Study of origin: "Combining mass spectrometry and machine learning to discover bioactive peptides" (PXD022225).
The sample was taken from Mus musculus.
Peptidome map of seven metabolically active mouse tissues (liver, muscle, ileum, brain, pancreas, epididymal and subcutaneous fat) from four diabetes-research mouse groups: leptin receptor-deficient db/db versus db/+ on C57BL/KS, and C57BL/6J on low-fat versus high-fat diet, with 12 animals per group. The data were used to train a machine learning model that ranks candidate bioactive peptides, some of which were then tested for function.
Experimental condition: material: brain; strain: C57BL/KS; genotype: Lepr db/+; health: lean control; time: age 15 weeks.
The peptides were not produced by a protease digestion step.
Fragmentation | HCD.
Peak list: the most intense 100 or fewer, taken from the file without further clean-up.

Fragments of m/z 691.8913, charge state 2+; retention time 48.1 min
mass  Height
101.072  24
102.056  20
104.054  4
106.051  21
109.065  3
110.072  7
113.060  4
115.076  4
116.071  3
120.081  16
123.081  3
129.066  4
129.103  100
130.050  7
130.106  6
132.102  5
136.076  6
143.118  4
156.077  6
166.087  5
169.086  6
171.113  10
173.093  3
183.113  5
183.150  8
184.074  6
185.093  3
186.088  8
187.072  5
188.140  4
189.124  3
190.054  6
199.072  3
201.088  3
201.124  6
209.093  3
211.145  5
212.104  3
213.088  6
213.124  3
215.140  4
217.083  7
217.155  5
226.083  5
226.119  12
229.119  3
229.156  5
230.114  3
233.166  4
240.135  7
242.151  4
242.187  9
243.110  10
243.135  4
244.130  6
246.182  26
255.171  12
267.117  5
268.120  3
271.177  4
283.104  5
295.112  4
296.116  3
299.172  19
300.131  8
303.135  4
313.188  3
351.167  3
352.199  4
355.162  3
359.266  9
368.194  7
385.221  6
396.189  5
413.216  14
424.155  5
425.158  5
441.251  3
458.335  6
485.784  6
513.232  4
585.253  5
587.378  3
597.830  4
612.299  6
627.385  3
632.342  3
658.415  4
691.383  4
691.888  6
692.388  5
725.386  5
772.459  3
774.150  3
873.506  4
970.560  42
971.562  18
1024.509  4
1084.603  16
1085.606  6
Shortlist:
#1 LGQNPTNAEVLKV (99%)
PTMs: none; Formula: C60H103N17O20; Precursor error: +8.3 ppm; Explained intensity: 38%
Interpreted peaks:
101.072: immonium Q
102.056: immonium E
143.118: a2
171.113: b2
229.156: y2-17
246.182: y2
271.177: a3
299.172: b3
300.131: GQN internal
359.266: y3
385.221: a4
396.189: b4-17
413.216: b4
458.335: y4
485.784: y9^2
513.232: PTNAE internal
587.378: y5
597.830: y11-18^2
612.299: PTNAEV internal
658.415: y6
691.888: p^2
692.388: p^2 M+1
772.459: y7
873.506: y8
970.560: y9
971.562: y9 M+1
1024.509: b10
1084.603: y10
1085.606: y10 M+1